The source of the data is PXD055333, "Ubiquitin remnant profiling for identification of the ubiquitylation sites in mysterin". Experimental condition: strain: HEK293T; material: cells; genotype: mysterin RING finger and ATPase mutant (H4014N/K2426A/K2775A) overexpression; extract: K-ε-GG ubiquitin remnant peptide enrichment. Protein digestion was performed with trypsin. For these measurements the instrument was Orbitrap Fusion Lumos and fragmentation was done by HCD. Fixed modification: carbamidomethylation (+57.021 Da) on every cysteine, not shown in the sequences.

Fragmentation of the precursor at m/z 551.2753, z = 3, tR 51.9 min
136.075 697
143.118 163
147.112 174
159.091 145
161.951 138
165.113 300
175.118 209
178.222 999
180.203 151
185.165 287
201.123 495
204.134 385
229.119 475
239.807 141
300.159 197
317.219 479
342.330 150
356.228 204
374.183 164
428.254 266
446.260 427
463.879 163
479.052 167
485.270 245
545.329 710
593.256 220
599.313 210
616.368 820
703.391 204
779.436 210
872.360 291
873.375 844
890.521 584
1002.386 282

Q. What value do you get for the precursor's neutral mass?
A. It comes to 1650.804 Da, via (m/z − 1.00728) × 3.

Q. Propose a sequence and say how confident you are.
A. {"K[GG]LENCNYAVELGK": "85%", "K[GG]IENCNYAVELGK": "15%"}

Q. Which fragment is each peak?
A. {"Y immonium": 136.075, "y1": 147.112, "internal VE-28": 201.123, "y2": 204.134, "internal VE": 229.119, "b4^2": 300.159, "y3": 317.219, "b2": 356.228, "y4-18": 428.254, "y4": 446.260, "b3": 485.270, "y5": 545.329, "b4": 599.313, "y6": 616.368, "y7": 779.436, "b6": 873.375}

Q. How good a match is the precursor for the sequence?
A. Calculated m/z: 551.2751; error: +0.3 ppm.